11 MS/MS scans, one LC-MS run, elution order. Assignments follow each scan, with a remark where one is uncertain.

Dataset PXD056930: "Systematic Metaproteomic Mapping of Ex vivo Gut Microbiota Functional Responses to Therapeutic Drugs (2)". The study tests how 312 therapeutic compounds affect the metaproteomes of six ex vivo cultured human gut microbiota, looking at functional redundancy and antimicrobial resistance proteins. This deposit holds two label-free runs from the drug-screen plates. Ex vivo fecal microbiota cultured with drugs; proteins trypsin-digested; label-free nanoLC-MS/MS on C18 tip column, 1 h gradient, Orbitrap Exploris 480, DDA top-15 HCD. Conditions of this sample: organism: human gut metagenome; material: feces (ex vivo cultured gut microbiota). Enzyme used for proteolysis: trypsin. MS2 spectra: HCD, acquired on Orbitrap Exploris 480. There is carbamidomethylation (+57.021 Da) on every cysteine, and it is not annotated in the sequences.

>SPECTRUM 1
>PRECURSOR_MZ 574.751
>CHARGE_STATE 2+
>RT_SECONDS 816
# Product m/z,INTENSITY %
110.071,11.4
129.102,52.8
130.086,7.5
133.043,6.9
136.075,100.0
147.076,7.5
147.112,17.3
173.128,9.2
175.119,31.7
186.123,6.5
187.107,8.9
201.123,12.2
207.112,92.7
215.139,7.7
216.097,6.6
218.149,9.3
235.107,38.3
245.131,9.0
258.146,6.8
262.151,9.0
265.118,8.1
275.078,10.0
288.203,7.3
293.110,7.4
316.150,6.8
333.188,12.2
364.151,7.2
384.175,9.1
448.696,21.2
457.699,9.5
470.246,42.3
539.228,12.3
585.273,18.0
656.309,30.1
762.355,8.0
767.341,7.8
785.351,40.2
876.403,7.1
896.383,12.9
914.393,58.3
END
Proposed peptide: AYEEADHASR
Confidence: 99%
Bond coverage: 9 of 9; Order not fixed by the main ion series: none
Fragment ions:
175.119 y1 +R
262.151 y2 +S
333.188 y3 +A
470.246 y4 +H
585.273 y5 +D
656.309 y6 +A
785.351 y7 +E
914.393 y8 +E
457.699 y8²⁺
539.228 y9²⁺ +Y
235.107 b2 +AY
364.151 b3 +E
767.341 y7-H2O
384.175 y7-H2O²⁺
896.383 y8-H2O
448.696 y8-H2O²⁺
207.112 a2
265.118 internal-YE-CO
293.110 internal-YE
110.071 immonium H
136.075 immonium Y

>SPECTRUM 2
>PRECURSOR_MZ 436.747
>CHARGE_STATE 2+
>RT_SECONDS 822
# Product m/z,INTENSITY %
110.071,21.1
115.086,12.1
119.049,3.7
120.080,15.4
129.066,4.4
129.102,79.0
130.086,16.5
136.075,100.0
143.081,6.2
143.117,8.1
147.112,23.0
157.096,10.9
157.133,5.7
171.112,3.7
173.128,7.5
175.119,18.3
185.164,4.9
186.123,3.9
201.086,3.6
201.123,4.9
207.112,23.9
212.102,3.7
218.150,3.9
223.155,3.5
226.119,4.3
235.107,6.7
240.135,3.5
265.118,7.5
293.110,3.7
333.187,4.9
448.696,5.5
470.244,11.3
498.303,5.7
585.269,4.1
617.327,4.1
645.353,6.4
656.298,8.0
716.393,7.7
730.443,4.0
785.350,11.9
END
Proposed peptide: GVAGGIEAAK
Confidence: 70%
Fragment ions:
147.112 y1 +K
218.150 y2 +A
645.353 y7
716.393 y8 +A
157.096 b2 +GV
130.086 y1-NH3
201.123 y2-NH3
129.102 a2

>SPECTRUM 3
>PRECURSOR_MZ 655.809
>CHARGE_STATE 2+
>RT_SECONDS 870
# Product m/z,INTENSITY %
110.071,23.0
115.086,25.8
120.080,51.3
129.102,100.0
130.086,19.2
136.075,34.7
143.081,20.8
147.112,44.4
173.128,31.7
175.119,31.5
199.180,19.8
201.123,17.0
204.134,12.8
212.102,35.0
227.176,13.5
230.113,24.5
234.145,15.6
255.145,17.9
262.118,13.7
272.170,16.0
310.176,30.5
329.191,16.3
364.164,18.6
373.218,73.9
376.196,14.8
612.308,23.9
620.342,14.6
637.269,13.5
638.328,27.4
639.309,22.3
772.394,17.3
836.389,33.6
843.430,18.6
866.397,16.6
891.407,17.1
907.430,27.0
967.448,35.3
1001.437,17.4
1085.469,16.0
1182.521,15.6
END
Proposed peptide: KPSELSDEDYK
Confidence: 80%
Fragment ions:
147.112 y1 +K
310.176 y2 +Y
1085.469 y9
1182.521 y10 +P
1001.437 b9
129.102 y1-H2O
130.086 y1-NH3
136.075 immonium Y

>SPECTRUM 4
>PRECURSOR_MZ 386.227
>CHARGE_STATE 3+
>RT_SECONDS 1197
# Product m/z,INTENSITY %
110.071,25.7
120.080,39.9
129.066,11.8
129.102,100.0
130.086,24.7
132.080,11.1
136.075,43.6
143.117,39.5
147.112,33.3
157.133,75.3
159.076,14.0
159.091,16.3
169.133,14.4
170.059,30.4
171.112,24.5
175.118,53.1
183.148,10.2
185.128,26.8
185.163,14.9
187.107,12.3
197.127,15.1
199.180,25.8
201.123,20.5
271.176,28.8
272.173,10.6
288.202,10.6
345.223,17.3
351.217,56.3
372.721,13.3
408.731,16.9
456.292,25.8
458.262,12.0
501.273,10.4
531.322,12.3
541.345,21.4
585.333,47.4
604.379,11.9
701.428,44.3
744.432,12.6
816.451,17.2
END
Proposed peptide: AGIVDPTKVTR
Confidence: 99%
Bond coverage: 6 of 10; Order not fixed by the main ion series: A1-G2, T7-T10
Fragment ions:
175.118 y1 +R
604.379 y5
701.428 y6 +P
351.217 y6²⁺
816.451 y7 +D
408.731 y7²⁺
458.262 y8²⁺ +V
129.066 b2 +AG

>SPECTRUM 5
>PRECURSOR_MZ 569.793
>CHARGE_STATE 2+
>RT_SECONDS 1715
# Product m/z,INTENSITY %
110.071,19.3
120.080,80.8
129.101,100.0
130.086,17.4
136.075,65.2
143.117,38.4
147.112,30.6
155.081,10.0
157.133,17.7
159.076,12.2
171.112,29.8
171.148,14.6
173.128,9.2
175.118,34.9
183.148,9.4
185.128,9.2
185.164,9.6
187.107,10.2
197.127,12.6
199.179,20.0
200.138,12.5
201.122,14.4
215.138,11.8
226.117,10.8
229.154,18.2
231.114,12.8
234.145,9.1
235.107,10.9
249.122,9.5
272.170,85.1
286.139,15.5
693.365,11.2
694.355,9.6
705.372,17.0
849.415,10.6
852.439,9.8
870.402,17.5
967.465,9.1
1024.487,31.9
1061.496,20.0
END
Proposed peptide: IGDFSEAALSK with an M+1 precursor
Confidence: 99%
Bond coverage: 6 of 10; Order not fixed by the main ion series: S5-L9
Fragment ions:
147.112 y1 +K
234.145 y2 +S
705.372 y7
852.439 y8 +F
967.465 y9 +D
1024.487 y10 +G
171.112 b2 +IG
286.139 b3 +D
129.101 y1-H2O
130.086 y1-NH3
143.117 a2
120.080 immonium F

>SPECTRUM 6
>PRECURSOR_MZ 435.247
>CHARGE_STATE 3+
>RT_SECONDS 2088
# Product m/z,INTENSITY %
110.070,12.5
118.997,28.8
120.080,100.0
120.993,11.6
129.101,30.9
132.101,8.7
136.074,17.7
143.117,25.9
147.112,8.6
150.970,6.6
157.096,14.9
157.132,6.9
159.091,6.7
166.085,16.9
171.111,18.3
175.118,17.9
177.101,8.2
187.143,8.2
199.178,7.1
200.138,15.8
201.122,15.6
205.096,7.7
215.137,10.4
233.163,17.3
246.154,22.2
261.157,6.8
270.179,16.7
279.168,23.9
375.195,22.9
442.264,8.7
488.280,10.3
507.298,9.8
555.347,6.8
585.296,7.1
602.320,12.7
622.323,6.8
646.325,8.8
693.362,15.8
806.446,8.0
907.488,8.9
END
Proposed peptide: unknown

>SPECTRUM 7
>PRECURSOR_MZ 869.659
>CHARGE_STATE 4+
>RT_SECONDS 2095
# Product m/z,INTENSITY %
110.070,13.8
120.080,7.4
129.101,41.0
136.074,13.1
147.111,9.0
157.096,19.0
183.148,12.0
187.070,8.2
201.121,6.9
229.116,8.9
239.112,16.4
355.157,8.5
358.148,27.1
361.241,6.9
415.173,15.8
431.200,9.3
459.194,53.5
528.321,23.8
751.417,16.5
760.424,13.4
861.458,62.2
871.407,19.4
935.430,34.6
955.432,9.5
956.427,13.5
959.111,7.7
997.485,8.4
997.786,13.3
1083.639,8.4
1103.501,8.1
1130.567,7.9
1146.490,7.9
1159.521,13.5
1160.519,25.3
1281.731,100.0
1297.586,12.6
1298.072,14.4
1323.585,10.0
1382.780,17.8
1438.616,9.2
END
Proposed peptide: TEFYSEGTIPLQTLRADIDYGFAEADTTYGK with an M+3 precursor
Confidence: 30%
Alternative assignments: TEFYSEGTIPLQ(deam)TLRADIDYGFAEADTTYGK with an M+2 precursor [30%]
Either deamidation, or the instrument picked a heavier isotope.
Fragment ions (top candidate):
147.111 y1 +K
955.432 y9
1159.521 y11 +GF
129.101 y1-H2O
120.080 immonium F
136.074 immonium Y
956.427 y9 isotope
1160.519 y11 isotope

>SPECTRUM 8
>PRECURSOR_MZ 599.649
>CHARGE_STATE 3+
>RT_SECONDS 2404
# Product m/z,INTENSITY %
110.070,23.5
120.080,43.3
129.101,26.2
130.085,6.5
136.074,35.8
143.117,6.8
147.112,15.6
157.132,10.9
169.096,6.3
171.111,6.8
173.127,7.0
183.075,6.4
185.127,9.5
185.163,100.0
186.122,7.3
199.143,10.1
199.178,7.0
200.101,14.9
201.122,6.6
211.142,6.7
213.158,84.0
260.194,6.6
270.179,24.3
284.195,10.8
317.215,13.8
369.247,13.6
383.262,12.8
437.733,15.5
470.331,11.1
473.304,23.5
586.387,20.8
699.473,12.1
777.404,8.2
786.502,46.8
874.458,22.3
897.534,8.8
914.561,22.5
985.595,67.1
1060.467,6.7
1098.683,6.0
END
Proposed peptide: KETIEFEGETYPLLK
Confidence: 60%
Fragment ions:
147.112 y1 +K
260.194 y2 +L
470.331 y4 +PL
129.101 y1-H2O
130.085 y1-NH3
120.080 immonium F
136.074 immonium Y

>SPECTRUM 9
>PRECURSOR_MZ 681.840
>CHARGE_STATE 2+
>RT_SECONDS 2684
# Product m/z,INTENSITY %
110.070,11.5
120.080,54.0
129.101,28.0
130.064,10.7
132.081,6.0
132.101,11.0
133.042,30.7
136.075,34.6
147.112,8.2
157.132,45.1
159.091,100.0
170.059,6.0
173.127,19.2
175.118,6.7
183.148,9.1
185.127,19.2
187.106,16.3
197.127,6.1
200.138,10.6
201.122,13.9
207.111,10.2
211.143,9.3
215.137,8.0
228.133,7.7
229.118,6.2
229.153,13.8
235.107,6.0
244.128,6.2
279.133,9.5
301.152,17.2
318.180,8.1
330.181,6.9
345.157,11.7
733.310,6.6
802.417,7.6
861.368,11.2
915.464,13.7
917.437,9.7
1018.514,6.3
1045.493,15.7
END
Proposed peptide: ALCSEKLDQWL
Confidence: 99%
Bond coverage: 5 of 10; Order not fixed by the main ion series: A1-L2, S4-D8
Fragment ions:
132.101 y1 +L
318.180 y2 +W
1018.514 y8
185.127 b2 +AL
345.157 b3 +C
917.437 b8
1045.493 b9 +Q
157.132 a2
133.042 immonium C(cam)
159.091 immonium W

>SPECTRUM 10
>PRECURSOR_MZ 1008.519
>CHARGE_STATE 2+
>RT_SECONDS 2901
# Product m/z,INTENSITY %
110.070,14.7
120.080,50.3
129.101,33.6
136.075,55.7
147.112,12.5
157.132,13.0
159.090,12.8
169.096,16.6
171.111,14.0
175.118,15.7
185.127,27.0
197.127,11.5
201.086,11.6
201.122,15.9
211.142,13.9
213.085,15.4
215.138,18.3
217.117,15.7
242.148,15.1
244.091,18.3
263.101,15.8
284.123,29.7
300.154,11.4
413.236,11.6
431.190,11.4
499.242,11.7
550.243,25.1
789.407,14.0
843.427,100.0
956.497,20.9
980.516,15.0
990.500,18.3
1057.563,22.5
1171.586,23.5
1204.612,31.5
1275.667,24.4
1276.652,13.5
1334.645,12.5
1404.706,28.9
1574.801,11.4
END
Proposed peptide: AAIGEGLEAFTIPGSVAEQR
Confidence: 90%
Bond coverage: 9 of 19; Order not fixed by the main ion series: A1-E5, P13-Q19
Fragment ions:
175.118 y1 +R
843.427 y8
956.497 y9 +I
1057.563 y10 +T
1204.612 y11 +F
1275.667 y12 +A
1404.706 y13 +E
1574.801 y15 +GL
499.242 b6
242.148 internal-AIG
244.091 internal-GEG
300.154 internal-IGE
120.080 immonium F

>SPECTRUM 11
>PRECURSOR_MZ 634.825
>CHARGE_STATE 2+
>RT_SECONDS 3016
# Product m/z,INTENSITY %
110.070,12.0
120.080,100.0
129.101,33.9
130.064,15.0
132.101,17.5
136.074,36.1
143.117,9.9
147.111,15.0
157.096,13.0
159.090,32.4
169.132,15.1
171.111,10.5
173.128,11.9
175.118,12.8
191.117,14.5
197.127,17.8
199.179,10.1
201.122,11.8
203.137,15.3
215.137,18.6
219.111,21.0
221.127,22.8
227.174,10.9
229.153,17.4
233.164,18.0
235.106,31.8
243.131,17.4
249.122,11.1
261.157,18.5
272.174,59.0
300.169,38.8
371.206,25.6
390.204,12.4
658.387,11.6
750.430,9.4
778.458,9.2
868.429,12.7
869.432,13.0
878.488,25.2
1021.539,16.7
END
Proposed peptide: DFQGAWLLYR
Confidence: 50%
Fragment ions:
175.118 y1 +R
750.430 y5
878.488 y7 +GA
235.106 a2
371.206 internal-AWL
120.080 immonium F
136.074 immonium Y
159.090 immonium W